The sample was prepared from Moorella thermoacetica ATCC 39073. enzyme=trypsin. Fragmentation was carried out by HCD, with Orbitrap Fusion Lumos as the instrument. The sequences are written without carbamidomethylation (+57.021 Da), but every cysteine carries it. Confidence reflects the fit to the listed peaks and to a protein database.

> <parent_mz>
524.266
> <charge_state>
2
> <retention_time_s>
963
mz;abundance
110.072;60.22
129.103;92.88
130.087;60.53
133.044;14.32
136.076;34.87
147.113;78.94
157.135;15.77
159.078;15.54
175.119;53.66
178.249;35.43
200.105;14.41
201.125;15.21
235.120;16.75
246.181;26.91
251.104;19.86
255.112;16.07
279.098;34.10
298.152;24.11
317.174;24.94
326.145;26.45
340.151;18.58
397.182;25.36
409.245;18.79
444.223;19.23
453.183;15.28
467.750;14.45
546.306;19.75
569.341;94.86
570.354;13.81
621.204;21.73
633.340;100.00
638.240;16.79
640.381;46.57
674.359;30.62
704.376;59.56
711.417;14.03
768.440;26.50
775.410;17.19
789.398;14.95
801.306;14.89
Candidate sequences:
  GGTGAAPTM[+15.9949]IR	0.90
Elemental formula: C42H74N14O15S
Intensity explained: 40%
Cleavages seen: 4 of 10
Stretches of unproven order: G1-G4, P7-I10
Annotated peaks:
633.340 → y5
569.341 → y5-CH4SO
704.376 → y6
175.119 → y1
640.381 → y6-CH4SO
768.440 → y8-CH4SO
326.145 → b5-H2O
397.182 → b6-H2O
317.174 → y5^2+
775.410 → y7
255.112 → b4-H2O
200.105 → int GAA
711.417 → y7-CH4SO